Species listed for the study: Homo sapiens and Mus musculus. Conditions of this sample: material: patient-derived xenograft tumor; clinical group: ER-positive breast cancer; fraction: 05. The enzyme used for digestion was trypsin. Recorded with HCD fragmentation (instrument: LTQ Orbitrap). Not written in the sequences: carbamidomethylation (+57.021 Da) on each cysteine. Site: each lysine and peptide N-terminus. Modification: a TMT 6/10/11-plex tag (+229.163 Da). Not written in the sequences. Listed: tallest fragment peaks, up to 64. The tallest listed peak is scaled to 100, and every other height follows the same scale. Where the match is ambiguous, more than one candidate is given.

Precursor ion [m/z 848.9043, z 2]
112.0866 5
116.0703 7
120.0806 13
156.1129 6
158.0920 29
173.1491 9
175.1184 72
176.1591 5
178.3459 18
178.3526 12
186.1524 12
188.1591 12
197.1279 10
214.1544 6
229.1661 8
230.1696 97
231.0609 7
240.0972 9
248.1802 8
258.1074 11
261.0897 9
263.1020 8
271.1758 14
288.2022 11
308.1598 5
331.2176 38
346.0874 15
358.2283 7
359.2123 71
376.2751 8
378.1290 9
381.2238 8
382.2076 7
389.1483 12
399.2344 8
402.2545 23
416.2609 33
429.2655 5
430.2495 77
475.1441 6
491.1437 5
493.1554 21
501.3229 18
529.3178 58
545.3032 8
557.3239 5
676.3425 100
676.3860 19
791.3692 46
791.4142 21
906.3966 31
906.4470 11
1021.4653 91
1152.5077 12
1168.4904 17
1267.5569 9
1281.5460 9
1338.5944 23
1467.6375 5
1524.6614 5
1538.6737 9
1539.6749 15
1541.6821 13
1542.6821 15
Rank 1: EAVFDDDMEQLR - 0.99
Precursor error: -2.1 ppm; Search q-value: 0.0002; Observed mass: 1695.794 Da; Stretches of unproven order: none
Interpreted peaks:
imm R-17: 112.0866
imm F: 120.0806
y1-17: 158.0920
y1: 175.1184
intact tag: 230.1696
internal-DD: 231.0609
internal-EQ-18: 240.0972
internal-EQ: 258.1074
internal-ME: 261.0897
internal-FD: 263.1020
y2-17: 271.1758
y2: 288.2022
a1: 331.2176
internal-DDD: 346.0874
b1: 359.2123
internal-FDD: 378.1290
internal-MEQ: 389.1483
y3-17: 399.2344
a2: 402.2545
y3: 416.2609
b2: 430.2495
internal-DDME: 491.1437
internal-FDDD: 493.1554
a3: 501.3229
b3: 529.3178
y4: 545.3032
y5: 676.3425
b4: 676.3860
y6: 791.3692
b5: 791.4142
y7: 906.3966
b6: 906.4470
b7: 1021.4653
b8: 1152.5077
y9: 1168.4904
y10: 1267.5569
b9: 1281.5460
y11: 1338.5944